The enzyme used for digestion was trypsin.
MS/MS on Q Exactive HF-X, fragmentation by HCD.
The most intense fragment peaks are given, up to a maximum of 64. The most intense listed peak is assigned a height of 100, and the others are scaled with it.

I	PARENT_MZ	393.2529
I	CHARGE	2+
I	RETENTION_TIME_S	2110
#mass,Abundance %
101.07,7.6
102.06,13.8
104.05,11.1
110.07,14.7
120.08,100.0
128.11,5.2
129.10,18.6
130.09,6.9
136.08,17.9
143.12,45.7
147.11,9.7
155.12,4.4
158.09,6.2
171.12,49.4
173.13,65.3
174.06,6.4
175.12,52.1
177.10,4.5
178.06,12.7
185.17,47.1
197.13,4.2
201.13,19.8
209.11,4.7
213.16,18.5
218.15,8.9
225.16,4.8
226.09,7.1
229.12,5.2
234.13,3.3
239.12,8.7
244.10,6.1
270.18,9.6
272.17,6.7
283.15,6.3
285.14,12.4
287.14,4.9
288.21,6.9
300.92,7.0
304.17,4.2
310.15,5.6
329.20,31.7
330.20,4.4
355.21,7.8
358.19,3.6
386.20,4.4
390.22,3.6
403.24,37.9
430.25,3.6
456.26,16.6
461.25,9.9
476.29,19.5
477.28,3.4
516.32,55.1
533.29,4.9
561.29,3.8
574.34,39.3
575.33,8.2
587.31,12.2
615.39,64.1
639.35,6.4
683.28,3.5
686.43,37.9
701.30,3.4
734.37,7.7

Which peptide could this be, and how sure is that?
{"VAVIVER": "very strong"}

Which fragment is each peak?
y1 (175.12), y2 (304.17), y3 (403.24), y4 (516.32), y5 (615.39), y6 (686.43), b2 (171.12), b3 (270.18), y1-NH3 (158.09), y2-NH3 (287.14), a2 (143.12), immonium E (102.06)

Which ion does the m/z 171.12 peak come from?
m/z 171.12 = b2; the first 2 residues (VA), charge 1+.

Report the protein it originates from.
Holo-[acyl-carrier-protein] synthase (acpS, A0AB35FX51, Leuconostoc gelidum), residues 15 to 21.

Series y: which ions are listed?
y1, y2, y3, y4, y5 and y6.